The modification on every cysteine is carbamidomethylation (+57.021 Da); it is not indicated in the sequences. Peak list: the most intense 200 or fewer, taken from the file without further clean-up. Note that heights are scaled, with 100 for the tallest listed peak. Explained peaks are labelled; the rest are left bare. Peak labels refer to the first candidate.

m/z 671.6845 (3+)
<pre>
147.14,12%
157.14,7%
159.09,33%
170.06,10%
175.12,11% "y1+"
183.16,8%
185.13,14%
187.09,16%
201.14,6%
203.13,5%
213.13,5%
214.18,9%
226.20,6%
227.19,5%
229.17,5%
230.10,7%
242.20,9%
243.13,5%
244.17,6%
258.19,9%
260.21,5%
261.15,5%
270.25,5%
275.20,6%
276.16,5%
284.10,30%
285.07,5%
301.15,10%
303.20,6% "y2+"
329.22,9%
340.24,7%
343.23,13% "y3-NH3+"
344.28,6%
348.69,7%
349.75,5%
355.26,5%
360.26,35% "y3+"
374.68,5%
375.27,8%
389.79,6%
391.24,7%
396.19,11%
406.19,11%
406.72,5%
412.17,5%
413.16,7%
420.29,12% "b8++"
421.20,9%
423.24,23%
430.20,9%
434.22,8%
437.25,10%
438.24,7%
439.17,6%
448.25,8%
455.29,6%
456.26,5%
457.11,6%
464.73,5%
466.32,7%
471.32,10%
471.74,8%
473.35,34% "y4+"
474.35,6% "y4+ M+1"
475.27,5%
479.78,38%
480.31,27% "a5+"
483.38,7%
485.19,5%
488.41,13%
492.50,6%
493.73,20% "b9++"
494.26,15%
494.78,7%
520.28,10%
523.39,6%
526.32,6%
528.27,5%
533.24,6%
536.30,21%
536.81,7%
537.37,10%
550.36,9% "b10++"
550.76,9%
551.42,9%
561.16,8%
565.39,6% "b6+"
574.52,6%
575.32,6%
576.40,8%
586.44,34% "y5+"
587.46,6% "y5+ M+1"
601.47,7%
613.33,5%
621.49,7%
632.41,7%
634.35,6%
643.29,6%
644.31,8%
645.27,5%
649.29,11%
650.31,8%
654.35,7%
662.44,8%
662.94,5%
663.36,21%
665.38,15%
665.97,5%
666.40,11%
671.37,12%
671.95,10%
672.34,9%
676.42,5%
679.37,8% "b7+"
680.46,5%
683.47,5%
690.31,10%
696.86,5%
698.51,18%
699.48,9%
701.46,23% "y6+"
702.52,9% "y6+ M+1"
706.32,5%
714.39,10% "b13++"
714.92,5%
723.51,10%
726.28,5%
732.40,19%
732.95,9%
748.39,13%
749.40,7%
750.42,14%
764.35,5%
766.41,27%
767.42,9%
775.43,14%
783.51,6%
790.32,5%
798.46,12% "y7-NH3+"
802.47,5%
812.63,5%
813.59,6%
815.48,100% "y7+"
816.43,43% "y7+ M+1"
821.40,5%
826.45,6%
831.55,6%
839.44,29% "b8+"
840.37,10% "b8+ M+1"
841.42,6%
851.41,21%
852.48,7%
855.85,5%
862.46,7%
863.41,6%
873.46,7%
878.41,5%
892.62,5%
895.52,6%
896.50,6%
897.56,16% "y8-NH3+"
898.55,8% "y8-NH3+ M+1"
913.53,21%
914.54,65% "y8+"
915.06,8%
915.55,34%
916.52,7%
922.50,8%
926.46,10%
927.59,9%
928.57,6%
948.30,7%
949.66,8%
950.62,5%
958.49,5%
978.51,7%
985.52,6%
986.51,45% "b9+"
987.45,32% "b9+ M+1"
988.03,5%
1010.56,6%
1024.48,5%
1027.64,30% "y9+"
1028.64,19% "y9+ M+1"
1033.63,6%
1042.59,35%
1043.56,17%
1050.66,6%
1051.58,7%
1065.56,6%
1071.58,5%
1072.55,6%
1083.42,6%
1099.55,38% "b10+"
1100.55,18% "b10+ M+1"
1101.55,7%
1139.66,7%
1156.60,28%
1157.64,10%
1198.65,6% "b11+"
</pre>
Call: IGLHSGNCFLVNDLLGQR
Probability correct: 0.99
Mods: only the fixed ones
Precursor mass error: +2.7 ppm
Bond coverage: 12 of 17
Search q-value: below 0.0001
Taxon: Nitrosopumilus maritimus
Precursor neutral mass: 2012.032 Da

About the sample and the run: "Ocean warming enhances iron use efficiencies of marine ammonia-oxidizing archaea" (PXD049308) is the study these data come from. The analysed material came from Nitrosopumilus maritimus SCM1. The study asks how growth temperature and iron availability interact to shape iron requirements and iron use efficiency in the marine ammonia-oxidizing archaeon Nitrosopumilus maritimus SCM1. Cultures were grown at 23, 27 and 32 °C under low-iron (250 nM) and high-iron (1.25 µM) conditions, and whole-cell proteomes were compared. Experimental condition: strain: SCM1; material: whole cells; medium: trace metal clean medium with 1 mM ammonia. Protein digestion was performed with trypsin. For these measurements the instrument was Orbitrap Fusion. Expect fragment mass errors of up to 0.5 m/z.